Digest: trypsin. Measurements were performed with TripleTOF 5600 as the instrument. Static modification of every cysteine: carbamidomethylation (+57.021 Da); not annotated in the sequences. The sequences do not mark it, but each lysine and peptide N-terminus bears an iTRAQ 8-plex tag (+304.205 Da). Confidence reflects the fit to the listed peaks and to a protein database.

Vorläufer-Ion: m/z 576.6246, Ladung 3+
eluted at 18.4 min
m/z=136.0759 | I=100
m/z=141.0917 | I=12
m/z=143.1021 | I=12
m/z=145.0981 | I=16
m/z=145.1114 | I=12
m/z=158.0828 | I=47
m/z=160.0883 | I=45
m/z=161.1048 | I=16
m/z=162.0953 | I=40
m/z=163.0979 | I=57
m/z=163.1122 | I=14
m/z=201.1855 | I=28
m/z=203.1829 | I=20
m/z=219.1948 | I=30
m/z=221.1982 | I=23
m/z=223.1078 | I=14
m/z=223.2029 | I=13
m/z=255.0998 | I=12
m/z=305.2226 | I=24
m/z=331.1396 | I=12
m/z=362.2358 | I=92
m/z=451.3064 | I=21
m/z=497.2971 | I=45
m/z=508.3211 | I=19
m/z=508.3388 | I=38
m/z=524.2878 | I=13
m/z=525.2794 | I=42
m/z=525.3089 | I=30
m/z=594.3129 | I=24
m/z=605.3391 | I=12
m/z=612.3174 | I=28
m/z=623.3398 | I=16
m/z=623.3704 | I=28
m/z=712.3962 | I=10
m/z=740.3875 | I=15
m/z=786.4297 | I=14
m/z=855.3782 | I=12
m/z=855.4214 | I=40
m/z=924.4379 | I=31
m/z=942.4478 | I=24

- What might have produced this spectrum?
  GYSQDSYDGK
Estimated probability: 99%
Close rivals: none close

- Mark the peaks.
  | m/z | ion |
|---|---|
| 136.0759 | imm(Y) |
| 362.2358 | b1 |
| 497.2971 | a2 |
| 855.4214 | b5 |
| 508.3388 | y2 |
| 924.4379 | b6-H2O |
| 612.3174 | b3 |
| 623.3704 | y3 |
| 942.4478 | b6 |
| 594.3129 | b3-H2O |
| 740.3875 | b4 |
| 786.4297 | y4 |
| 712.3962 | a4 |

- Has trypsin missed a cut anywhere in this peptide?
  It has none.

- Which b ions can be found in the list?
  b1, b3, b4, b5 and b6.

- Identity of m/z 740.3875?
  m/z 740.3875, ion b4, the first 4 residues (GYSQ), charge 1+.